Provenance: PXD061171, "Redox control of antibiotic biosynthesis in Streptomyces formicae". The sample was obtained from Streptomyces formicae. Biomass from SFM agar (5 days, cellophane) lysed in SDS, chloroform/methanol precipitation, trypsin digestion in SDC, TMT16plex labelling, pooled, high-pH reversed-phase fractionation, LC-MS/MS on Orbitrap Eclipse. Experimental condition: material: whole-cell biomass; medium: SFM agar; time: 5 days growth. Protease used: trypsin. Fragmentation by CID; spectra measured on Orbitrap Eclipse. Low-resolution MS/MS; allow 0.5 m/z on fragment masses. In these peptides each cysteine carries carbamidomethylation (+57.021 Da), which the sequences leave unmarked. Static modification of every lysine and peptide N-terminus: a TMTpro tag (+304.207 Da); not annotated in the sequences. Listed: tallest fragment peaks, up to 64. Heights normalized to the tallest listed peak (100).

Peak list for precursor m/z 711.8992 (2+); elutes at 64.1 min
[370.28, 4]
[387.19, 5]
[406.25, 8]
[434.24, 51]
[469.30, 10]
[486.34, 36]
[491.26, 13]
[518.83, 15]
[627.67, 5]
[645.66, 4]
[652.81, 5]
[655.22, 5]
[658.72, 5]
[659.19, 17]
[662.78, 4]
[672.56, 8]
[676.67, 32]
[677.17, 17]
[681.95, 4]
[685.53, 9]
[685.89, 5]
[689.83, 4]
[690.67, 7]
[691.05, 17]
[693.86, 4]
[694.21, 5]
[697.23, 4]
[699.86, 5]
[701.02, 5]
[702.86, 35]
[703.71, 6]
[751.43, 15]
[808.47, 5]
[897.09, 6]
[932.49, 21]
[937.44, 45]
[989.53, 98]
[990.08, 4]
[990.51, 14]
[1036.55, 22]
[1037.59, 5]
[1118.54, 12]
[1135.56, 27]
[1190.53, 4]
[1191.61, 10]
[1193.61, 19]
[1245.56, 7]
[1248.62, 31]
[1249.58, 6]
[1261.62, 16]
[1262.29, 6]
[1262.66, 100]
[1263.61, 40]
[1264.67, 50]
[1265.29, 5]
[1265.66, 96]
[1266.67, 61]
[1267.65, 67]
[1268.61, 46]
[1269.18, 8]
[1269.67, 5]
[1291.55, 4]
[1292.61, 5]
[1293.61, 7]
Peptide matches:
1) EGPYGEVVLR (prob. 0.99)
Chemical formula: C58[13C]7H104N14[15N]2O19
Intensity explained: 36%
Cleavages seen: 8 of 9
Protein: Spermidine synthase (KY5_5416c, A0A291QG20)
Protein positions: 15-24
Protein's organism: Streptomyces formicae
Observed mass: 1421.784 Da
Ions assigned:
y3 387.19
y4 486.34
y6 672.56
y8 932.49
y9 989.53
b1 434.24
b2 491.26
b4 751.43
b5 808.47
b6 937.44
b7 1036.55
b8 1135.56
b9 1248.62
y3-17 370.28
y4-17 469.30
a1 406.25
precursor-18^2 702.86
b7 isotope 1037.59
b9 isotope 1249.58